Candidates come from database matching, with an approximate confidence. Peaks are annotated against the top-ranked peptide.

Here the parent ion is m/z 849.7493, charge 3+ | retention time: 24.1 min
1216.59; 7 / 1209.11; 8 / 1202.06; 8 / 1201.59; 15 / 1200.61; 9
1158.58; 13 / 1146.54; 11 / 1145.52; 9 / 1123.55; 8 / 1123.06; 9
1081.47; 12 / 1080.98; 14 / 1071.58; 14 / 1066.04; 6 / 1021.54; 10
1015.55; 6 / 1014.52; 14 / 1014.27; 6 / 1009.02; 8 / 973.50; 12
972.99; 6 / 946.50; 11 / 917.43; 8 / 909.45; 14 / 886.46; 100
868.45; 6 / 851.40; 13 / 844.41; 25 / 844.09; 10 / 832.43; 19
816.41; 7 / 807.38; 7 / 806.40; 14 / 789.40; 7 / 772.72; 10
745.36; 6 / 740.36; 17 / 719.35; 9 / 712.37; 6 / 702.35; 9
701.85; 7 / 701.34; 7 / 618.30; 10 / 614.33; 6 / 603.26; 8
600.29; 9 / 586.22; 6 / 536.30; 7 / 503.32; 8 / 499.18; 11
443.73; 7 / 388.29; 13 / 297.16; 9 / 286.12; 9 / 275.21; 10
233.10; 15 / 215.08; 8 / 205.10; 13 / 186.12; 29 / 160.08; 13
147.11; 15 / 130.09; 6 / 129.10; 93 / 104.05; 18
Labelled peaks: 104.05 [Imm-M]; 129.10 [y1-H2O]; 130.09 [y1-NH3]; 147.11 [y1]; 186.12 [int GK]; 205.10 [a2]; 215.08 [b2-H2O]; 233.10 [b2]; 275.21 [y2]; 286.12 [b3-H2O]; 388.29 [y3]; 443.73 [y8++]; 499.18 [int PGNDD]; 503.32 [y4]; 536.30 [y10++]; 586.22 [b6-NH3]; 600.29 [b11-NH3++]; 603.26 [b6]; 701.85 [y13++]; 702.35 [y13++ 13C]; 789.40 [y7]; 868.45 [y8-H2O]; 886.46 [y8]; 917.43 [b8]; 972.99 [y17++]; 973.50 [y17++ 13C]; 1071.58 [y10]; 1200.61 [y11]
Peptide: MTANNAKWLDAMEGKPGNDDLKK
ID confidence: high
Not ruled out: none in contention
Elemental formula: C108H175N31O36S2; Source protein: PA14 domain-containing protein (Amuc_1246, B2URI6); Location: 278-300; Taxon: Akkermansia muciniphila; Neutral mass: 2546.226 Da

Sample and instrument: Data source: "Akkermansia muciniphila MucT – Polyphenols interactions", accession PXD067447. Material from Akkermansia muciniphila ATCC BAA-835 was analysed. Sample details: strain: MucT (ATCC BAA-835); material: cells; medium: basal medium; treatment: vehicle control; time: 21 h. Enzyme used for proteolysis: trypsin. Spectra from Orbitrap Exploris 480, fragmentation method HCD.